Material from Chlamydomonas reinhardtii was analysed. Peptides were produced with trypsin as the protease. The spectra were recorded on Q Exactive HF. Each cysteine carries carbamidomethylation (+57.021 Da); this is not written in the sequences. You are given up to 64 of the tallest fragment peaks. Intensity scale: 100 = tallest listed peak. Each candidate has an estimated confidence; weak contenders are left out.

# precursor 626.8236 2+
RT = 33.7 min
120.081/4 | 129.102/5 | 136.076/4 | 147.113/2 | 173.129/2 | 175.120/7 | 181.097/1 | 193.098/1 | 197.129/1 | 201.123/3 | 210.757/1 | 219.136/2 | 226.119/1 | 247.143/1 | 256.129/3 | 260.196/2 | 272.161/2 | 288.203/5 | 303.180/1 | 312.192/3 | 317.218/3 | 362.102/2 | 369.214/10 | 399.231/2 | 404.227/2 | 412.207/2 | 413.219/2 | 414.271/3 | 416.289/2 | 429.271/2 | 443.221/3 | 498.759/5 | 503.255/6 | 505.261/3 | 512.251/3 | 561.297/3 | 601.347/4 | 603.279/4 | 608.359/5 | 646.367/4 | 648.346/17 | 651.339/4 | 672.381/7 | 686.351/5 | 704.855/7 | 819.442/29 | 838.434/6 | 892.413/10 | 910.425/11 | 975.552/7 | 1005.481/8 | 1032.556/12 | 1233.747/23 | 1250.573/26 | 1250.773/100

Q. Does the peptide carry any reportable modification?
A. No reportable modification.

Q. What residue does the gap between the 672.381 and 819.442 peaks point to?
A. The match is phenylalanine (F): gap 147.061, residue mass 147.068.

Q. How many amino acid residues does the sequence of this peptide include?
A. Number of residues: 12.

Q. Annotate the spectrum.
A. 175.120 y1, 288.203 y2, 601.347 y5, 672.381 y6, 819.442 y7, 975.552 y9, 1032.556 y10, 193.098 a2, 120.081 Imm-F, 136.076 Imm-Y

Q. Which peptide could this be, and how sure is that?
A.
* GYGGVFAQANLR, 0.99